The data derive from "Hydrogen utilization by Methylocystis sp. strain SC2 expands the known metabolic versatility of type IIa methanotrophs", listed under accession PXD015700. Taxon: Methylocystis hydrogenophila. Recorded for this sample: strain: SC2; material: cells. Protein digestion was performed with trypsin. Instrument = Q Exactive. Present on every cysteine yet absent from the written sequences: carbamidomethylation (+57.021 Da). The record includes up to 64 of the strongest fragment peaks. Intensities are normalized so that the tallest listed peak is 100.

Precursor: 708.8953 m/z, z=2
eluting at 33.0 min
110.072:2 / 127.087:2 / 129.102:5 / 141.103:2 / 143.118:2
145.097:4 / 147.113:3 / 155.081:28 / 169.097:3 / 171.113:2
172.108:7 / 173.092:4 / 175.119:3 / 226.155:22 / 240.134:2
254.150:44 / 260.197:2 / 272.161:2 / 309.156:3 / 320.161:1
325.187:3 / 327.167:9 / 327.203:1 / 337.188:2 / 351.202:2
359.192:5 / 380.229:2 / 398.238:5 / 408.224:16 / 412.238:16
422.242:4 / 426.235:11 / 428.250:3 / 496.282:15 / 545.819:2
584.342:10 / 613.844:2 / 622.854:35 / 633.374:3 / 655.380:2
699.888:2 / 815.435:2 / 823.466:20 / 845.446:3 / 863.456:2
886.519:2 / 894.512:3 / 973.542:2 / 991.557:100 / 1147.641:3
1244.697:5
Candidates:
1) ATPGVPAPAAPKPDK [0.99]
Modified residues: none
Mass error: -0.9 ppm
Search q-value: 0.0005
From protein: Endolytic murein transglycosylase (mltG, A0A3G8M9G3)
Residues: 673-687
Order not shown by the fragments: A1-T2, P8-A9, P11-K12, P13-D14
Ions assigned:
y1-H2O	129.102
int PA-CO	141.103
a2	145.097
y1	147.113
b2-H2O	155.081
int PA	169.097
b2	173.092
int PK	226.155
int APA	240.134
int PGV	254.150
b4-H2O	309.156
int GVPA	325.187
b4	327.167
int PAPA	337.188
int PGVP	351.202
y3	359.192
a5	398.238
b5-H2O	408.224
y8²⁺	412.238
int PGVPA	422.242
b5	426.235
y10²⁺	496.282
y11²⁺	545.819
y5	584.342
y13-H2O²⁺	613.844
y13²⁺	622.854
y6	655.380
precursor-H2O²⁺	699.888
b10-H2O	815.435
y8	823.466
y9	894.512
y10-H2O	973.542
y10	991.557
y12	1147.641
y13	1244.697